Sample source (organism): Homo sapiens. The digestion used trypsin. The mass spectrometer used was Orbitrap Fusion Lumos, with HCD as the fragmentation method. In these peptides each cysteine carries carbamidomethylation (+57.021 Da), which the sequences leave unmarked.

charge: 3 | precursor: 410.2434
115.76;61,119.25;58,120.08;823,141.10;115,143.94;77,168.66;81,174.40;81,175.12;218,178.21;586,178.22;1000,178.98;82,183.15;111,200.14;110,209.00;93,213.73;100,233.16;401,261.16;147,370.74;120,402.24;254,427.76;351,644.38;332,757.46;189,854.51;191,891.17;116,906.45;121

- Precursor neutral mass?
  1227.708 Da, the result of (m/z minus 1.00728) times 3.

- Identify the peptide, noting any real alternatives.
  FINPLK[+114.0429]NLR (prob. 0.99)

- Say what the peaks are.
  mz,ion
120.08,imm. F
175.12,y_1
233.16,a_2
261.16,b_2
402.24,y_3
427.76,y_6²⁺
644.38,y_4
757.46,y_5
854.51,y_6

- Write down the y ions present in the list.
  y1, y3, y4, y5 and y6.

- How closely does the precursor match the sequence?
  Since the calculated m/z is 410.2435, the error works out to -0.3 ppm.